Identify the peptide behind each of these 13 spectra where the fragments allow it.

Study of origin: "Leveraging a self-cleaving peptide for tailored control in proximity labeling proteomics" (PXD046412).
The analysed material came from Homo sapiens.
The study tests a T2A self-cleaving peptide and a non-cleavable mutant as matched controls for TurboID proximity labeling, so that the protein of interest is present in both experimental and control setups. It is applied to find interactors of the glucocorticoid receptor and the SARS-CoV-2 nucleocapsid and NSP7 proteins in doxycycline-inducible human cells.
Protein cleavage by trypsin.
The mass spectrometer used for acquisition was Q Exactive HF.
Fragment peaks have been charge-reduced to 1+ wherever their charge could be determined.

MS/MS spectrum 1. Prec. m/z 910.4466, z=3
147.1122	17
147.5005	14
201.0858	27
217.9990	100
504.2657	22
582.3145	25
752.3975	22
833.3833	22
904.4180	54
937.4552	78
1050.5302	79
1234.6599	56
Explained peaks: 147.1122 (y1 +K) | 504.2657 (y4 +ELD) | 833.3833 (y7 +EAE) | 904.4180 (y8 +A) | 937.4552 (b9) | 1050.5302 (b10 +I) | 1234.6599 (b12 +LA) | 201.0858 (internal-EA)
Suggested sequence: IPSNPLEADILAMAEM(+15.99)IAEAEELDK
Est. probability: 60%
Other contenders: IPSNPLEADILAM(+15.99)AEMIAEAEELDK - 30%
From protein: Zinc finger MYM-type protein 3 (ZMYM3, Q14202); Protein's organism: Homo sapiens

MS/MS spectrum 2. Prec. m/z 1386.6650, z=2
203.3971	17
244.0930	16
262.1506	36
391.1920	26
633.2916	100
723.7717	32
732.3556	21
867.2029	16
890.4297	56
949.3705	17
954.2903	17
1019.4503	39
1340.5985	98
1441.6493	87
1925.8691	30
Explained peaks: 262.1506 (y2 +SR) | 391.1920 (y3 +E) | 1340.5985 (b11)
Suggested sequence: FFAFWGQDINNLTTPLEC[+71.0371]GRESR
Est. probability: 60%

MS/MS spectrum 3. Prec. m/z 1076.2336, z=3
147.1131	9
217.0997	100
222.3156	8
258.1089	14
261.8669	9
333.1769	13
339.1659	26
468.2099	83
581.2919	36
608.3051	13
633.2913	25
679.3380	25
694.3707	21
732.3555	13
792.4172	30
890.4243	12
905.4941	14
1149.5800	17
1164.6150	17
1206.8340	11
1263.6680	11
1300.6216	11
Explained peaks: 147.1131 (y1 +K) | 333.1769 (y3 +AD) | 608.3051 (y5 +FQ) | 679.3380 (y6 +A) | 792.4172 (y7 +I) | 905.4941 (y8 +I) | 1149.5800 (y10 +DE) | 339.1659 (b3 +(-17.03)-QVQ) | 468.2099 (b4 +E) | 581.2919 (b5 +L) | 694.3707 (b6 +I) | 1164.6150 (b10) | 258.1089 (internal-QE)
Suggested sequence: (-17.03)-QVQELIINKDPTLLDNFLDEIIAFQADK
Est. probability: 90%
Mods: cyclisation to pyroglutamate on the N-terminus; Formula: C147H232N34O47; Share of listed intensity explained: 61%; From protein: Symplekin (SYMPK, Q92797); Protein's organism: Homo sapiens; Residues the ladder does not order: Q1-Q3, I7-D10, P11-L18, D19-E20, F24-Q25, A26-D27

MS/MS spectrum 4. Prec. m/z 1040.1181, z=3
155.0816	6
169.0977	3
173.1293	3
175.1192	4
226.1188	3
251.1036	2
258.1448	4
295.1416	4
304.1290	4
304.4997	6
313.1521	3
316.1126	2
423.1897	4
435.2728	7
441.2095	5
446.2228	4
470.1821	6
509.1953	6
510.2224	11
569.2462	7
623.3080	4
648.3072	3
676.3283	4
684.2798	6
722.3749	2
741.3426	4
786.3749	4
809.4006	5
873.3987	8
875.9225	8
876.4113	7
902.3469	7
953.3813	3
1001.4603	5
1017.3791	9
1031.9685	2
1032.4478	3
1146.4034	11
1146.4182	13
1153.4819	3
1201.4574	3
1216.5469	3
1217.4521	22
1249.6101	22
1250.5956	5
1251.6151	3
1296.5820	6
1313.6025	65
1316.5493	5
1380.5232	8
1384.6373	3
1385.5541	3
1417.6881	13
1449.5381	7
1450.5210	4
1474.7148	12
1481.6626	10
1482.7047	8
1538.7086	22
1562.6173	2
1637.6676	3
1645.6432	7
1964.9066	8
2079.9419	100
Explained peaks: 423.1897 (y3 +M(+15.99)EK) | 510.2224 (y4 +S) | 623.3080 (y5 +L) | 786.3749 (y6 +Y) | 873.3987 (y7 +S) | 1001.4603 (y8 +Q) | 1216.5469 (y10 +SQ) | 1313.6025 (y11 +P) | 1384.6373 (y12 +A) | 741.3426 (y13++ +P) | 1538.7086 (y14 +G) | 470.1821 (b4) | 569.2462 (b5 +V) | 684.2798 (b6 +D) | 902.3469 (b8 +M(+15.99)A) | 1017.3791 (b9 +D) | 509.1953 (b9++) | 1146.4182 (b10 +E) | 1217.4521 (b11 +A) | 1380.5232 (b12 +Y) | 1637.6676 (b15 +SIG) | 258.1448 (y2-H2O) | 446.2228 (y4-CH4SO) | 722.3749 (y6-CH4SO) | 809.4006 (y7-CH4SO) | 1249.6101 (y11-CH4SO) | 1296.5820 (y11-NH3) | 648.3072 (y11-H2O++) | 1417.6881 (y13-CH4SO) | 1474.7148 (y14-CH4SO) | 953.3813 (b9-CH4SO) | 1449.5381 (b13-H2O) | 1450.5210 (b13-NH3) | 1562.6173 (b14-H2O) | 155.0816 (internal-GP) | 169.0977 (internal-PA) | 226.1188 (internal-GPA) | 251.1036 (internal-YS) | 295.1416 (internal-PSQ-H2O) | 313.1521 (internal-PSQ) | 316.1126 (internal-ADE) | 441.2095 (internal-PSQQ)
Suggested sequence: NSMHVDM(+15.99)ADEAYSIGPAPSQQSYLSM(+15.99)EK
Est. probability: 99%
Mods: oxidation on M7 and oxidation on M26; Formula: C130H200N34O49S3; Share of listed intensity explained: 61%; From protein: Methylcrotonoyl-CoA carboxylase subunit alpha, mitochondrial (MCCC1, Q96RQ3); Protein's organism: Homo sapiens; Residues the ladder does not order: N1-H4, M7-A8, S13-I14, S19-Q20, M26-K28

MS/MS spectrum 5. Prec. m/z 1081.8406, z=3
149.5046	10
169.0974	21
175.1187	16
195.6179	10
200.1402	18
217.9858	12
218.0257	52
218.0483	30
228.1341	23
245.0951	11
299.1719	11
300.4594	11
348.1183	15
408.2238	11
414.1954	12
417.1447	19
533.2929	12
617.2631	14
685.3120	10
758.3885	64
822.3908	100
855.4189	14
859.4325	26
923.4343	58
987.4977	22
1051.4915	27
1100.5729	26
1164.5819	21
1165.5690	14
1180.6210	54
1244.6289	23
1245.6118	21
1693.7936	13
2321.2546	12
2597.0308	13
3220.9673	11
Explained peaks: 175.1187 (y1 +R) | 822.3908 (y6) | 923.4343 (y7 +T) | 1051.4915 (y8 +Q) | 1164.5819 (y9 +L) | 1693.7936 (y14) | 758.3885 (y6-CH4SO) | 859.4325 (y7-CH4SO) | 987.4977 (y8-CH4SO) | 1100.5729 (y9-CH4SO) | 414.1954 (b5-H2O) | 417.1447 (internal-PM(+15.99)GD)
Suggested sequence: VASSSSGNNFLSGSPASPM(+15.99)GDILQTPQFQM(+15.99)R
Est. probability: 60%

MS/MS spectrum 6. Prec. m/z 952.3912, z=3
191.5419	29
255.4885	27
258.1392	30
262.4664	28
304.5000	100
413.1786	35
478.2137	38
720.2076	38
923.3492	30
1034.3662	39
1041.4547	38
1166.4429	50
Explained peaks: 478.2137 (y4) | 923.3492 (y8) | 1166.4429 (y10 +NE) | 413.1786 (b4) | 1041.4547 (b10)
Suggested sequence: HSTSPSLDSEYNEELNEDDSQSDEK
Est. probability: 60%

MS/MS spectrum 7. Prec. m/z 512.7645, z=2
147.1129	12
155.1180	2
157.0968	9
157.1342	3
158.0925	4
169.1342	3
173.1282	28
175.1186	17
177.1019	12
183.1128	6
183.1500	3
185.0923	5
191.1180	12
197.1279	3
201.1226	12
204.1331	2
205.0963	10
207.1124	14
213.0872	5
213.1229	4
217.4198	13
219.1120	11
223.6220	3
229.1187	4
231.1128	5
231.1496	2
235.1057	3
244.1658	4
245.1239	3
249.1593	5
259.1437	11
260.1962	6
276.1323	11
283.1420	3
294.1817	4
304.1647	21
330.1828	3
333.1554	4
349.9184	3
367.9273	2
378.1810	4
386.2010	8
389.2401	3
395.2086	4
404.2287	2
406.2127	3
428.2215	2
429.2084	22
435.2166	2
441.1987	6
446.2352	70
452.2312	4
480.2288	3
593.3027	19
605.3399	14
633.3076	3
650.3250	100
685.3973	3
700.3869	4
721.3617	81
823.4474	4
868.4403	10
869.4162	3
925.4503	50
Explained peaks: 175.1186 (y1 +R) | 446.2352 (y4 +PSS) | 593.3027 (y5 +F) | 650.3250 (y6 +G) | 721.3617 (y7 +A) | 925.4503 (y9 +GF) | 157.0968 (b2 +VG) | 304.1647 (b3 +F) | 158.0925 (y1-NH3) | 245.1239 (y2-NH3) | 428.2215 (y4-H2O) | 429.2084 (y4-NH3) | 177.1019 (internal-GF-CO) | 185.0923 (internal-PS) | 191.1180 (internal-FA-CO) | 205.0963 (internal-GF) | 219.1120 (internal-FA) | 276.1323 (internal-GFA) | 333.1554 (internal-GFAG)
Suggested sequence: VGFAGFPSSR
Est. probability: 99%
Mods: none; Formula: C47H69N13O13; Share of listed intensity explained: 65%; From protein: Protein AHNAK2 (AHNAK2, Q8IVF2); Protein's organism: Homo sapiens; Residues the ladder does not order: P7-S9

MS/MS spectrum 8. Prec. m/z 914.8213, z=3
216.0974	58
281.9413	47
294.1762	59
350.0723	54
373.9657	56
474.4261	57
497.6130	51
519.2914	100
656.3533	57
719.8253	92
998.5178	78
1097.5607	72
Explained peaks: 294.1762 (y2 +FK) | 519.2914 (y4 +PQ) | 656.3533 (y5 +H) | 998.5178 (y9) | 1097.5607 (y10 +V) | 216.0974 (b2 +QS)
Suggested sequence: QSGAFLSTSEGLILQLVGDAVHPQFK
Est. probability: 60%

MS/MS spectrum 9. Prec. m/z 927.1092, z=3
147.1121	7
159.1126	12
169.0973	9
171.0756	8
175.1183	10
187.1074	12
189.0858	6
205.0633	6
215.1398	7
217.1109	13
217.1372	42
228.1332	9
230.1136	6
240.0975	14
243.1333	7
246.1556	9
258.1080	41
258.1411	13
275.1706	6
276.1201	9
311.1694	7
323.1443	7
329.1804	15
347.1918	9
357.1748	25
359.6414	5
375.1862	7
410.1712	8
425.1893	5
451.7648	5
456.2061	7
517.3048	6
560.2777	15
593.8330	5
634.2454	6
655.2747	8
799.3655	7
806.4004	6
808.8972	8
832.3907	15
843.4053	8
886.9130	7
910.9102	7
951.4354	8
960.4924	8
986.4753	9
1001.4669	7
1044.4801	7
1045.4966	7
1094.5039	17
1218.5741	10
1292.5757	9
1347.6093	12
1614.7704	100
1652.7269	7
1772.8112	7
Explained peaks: 147.1121 (y1 +K) | 275.1706 (y2 +Q) | 517.3048 (y4 +LE) | 832.3907 (y7 +GEE) | 960.4924 (y8 +K) | 1218.5741 (y10 +EE) | 1347.6093 (y11 +E) | 1614.7704 (y14 +PAV) | 843.4053 (y15++ +A) | 1772.8112 (y16 +S) | 886.9130 (y16++) | 951.4354 (y17++ +E) | 1044.4801 (y19++ +SV) | 189.0858 (b2 +TS) | 276.1201 (b3 +S) | 375.1862 (b4 +V) | 1094.5039 (b11) | 258.1411 (y2-NH3) | 799.3655 (y14-NH3++) | 171.0756 (b2-H2O) | 258.1080 (b3-H2O) | 357.1748 (b4-H2O) | 347.1918 (a4) | 159.1126 (internal-SV-CO) | 169.0973 (internal-AP) | 187.1074 (internal-SV) | 205.0633 (internal-GM(+15.99)) | 215.1398 (internal-EL-CO) | 243.1333 (internal-EL)
Suggested sequence: TSSVLGM(+15.99)SVESAPAVEEEKGEELEQK
Est. probability: 99%
Mods: oxidation on M7; Formula: C115H191N29O48S; Share of listed intensity explained: 61%; From protein: TP53-binding protein 1 (TP53BP1, Q12888); Protein's organism: Homo sapiens; Residues the ladder does not order: T1-S2, L5-M7, S8-V9, P13-V15, G20-E22, L23-E24

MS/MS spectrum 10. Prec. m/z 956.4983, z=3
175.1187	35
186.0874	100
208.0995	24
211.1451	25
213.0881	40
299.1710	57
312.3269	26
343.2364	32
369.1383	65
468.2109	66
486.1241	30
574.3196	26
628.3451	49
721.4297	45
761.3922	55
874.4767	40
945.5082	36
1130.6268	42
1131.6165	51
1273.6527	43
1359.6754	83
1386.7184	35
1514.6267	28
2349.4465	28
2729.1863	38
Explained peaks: 761.3922 (y7) | 874.4767 (y8 +L) | 945.5082 (y9 +A) | 574.3196 (y11++ +TT) | 1359.6754 (y13 +PD) | 186.0874 (b2 +GQ) | 299.1710 (b3 +I)
Suggested sequence: GQILTMANPIIGNGGAPDTTALDELGLSK
Est. probability: 90%
Mods: none; Formula: C123H207N33O43S; Share of listed intensity explained: 36%; From protein: Carbamoyl-phosphate synthase [ammonia], mitochondrial (CPS1, P31327); Protein's organism: Homo sapiens; Residues the ladder does not order: G1-Q2, L4-A16, P17-D18, D23-K29

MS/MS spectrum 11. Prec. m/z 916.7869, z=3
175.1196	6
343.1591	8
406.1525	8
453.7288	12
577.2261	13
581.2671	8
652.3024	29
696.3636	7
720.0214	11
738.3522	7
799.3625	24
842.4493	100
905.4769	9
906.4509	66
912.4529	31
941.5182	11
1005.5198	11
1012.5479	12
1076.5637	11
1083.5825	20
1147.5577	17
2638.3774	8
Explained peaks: 175.1196 (y1 +R) | 738.3522 (y6) | 906.4509 (y8 +PA) | 453.7288 (y8++) | 1005.5198 (y9 +V) | 1076.5637 (y10 +A) | 581.2671 (b5) | 652.3024 (b6 +A) | 799.3625 (b7 +F) | 912.4529 (b8 +L) | 842.4493 (y8-CH4SO) | 941.5182 (y9-CH4SO) | 343.1591 (internal-LND)
Suggested sequence: HSQDLAFLSM(+15.99)LNDIAAVPATAM(+15.99)PFR
Est. probability: 90%
Mods: oxidation on M10 and oxidation on M22; Formula: C121H190N32O37S2; Share of listed intensity explained: 76%; From protein: Fatty acid synthase (FASN, P49327); Protein's organism: Homo sapiens; Residues the ladder does not order: H1-L5, S9-A15, P18-A19, T20-F24

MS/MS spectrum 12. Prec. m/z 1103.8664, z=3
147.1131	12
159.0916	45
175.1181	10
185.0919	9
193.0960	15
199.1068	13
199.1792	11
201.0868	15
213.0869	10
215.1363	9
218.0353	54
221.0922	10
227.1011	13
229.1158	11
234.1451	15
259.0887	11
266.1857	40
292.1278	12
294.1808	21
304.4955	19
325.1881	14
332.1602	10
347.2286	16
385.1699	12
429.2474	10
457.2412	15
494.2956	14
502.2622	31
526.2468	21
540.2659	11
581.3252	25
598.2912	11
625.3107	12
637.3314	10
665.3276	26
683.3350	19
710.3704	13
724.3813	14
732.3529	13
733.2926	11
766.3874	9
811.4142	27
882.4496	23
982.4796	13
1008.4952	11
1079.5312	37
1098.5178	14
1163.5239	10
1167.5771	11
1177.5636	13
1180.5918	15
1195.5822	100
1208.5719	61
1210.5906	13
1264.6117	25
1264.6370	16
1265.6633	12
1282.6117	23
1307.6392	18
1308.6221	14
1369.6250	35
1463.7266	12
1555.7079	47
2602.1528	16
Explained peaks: 147.1131 (y1 +K) | 234.1451 (y2 +S) | 347.2286 (y3 +L) | 494.2956 (y4 +F) | 581.3252 (y5 +S) | 710.3704 (y6 +E) | 811.4142 (y7 +T) | 882.4496 (y8 +A) | 1098.5178 (y10 +SE) | 1195.5822 (y11 +P) | 598.2912 (y11++) | 1282.6117 (y12 +S) | 1369.6250 (y13 +S) | 1555.7079 (y14 +W) | 227.1011 (b2 +EP) | 683.3350 (b6) | 1008.4952 (b9 +PDL) | 1079.5312 (b10 +A) | 1208.5719 (b11 +E) | 1307.6392 (b12 +V) | 1463.7266 (b14 +VG) | 1177.5636 (y11-H2O) | 1264.6117 (y12-H2O) | 502.2622 (b5-H2O) | 665.3276 (b6-H2O) | 199.1068 (a2) | 185.0919 (internal-SP) | 193.0960 (internal-GY-CO) | 201.0868 (internal-AE) | 213.0869 (internal-PD) | 221.0922 (internal-GY) | 229.1158 (internal-DL) | 292.1278 (internal-YQ) | 294.1808 (internal-PPV) | 385.1699 (internal-PSEA) | 457.2412 (internal-PPVY) | 526.2468 (internal-PDLAE) | 625.3107 (internal-PDLAEV) | 159.0916 (Imm-W)
Suggested sequence: EPPPVYPDLAEVVGYQWSSPSEATESFLSK
Est. probability: 99%
Mods: none; Formula: C152H221N33O50; Share of listed intensity explained: 70%; From protein: Acyl-coenzyme A diphosphatase NUDT19 (NUDT19, A8MXV4); Protein's organism: Homo sapiens; Residues the ladder does not order: E1-P2, P3-Y6, P7-L9, V13-G14, Y15-Q16, S21-E22

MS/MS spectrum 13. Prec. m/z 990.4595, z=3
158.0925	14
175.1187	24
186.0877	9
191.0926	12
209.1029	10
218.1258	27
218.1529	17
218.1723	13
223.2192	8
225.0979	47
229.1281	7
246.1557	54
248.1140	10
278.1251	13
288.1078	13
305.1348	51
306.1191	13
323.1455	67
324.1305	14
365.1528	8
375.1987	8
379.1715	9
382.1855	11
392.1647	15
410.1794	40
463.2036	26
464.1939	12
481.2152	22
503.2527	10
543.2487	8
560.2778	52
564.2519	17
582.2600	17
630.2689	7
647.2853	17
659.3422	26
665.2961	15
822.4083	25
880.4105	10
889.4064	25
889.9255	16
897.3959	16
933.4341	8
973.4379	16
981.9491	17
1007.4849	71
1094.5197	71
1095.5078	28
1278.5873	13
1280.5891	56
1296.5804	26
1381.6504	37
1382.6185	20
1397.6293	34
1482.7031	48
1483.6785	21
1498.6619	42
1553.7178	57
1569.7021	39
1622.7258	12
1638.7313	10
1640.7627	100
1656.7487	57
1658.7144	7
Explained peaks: 175.1187 (y1 +R) | 1640.7627 (y14) | 973.4379 (y17++ +SMS) | 225.0979 (b2 +HS) | 665.2961 (b13++) | 158.0925 (y1-NH3) | 278.1251 (b3-H2O)
Suggested sequence: HSAGNSM(+15.99)LIPSMSVTMETSMIMSNIQR
Est. probability: 25%
Other contenders: HSAGNSMLIPSM(+15.99)SVTMETSMIMSNIQR - 20%; HSAGNSMLIPSMSVTM(+15.99)ETSMIMSNIQR - 5%